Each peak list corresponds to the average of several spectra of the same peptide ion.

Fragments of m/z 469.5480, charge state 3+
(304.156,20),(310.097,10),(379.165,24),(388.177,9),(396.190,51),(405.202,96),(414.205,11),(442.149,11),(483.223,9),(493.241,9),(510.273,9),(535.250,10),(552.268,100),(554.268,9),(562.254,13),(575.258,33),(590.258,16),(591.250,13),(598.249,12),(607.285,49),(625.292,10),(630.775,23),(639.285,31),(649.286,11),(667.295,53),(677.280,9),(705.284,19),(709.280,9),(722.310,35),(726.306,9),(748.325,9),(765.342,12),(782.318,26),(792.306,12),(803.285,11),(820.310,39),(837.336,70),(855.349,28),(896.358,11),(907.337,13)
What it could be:
- EQRPNDDFTER: very high
Mods: none | Formula: C57H87N19O23 | Calculated mass: 1405.6222 Da | Intensity explained: 73% | Cleavages seen: 9 of 10 | Residues whose order the peaks leave open: E10-R11
Peak assignments:
- 304.16: y2
- 388.18: y3-NH3
- 396.19: b3-H2O
- 405.20: y3
- 414.21: b3
- 442.15: internal PNDD
- 483.22: internal RPND
- 493.24: b4-H2O
- 552.27: y4
- 575.26: y9++
- 607.29: b5-H2O
- 625.29: b5
- 630.78: y10-NH3++
- 639.29: y10++
- 649.29: y5-H2O
- 667.30: y5
- 722.31: b6-H2O
- 782.32: y6
- 837.34: b7-H2O
- 855.35: b7
- 896.36: y7

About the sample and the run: Species of origin: Zea mays. The experiment used CID for fragmentation.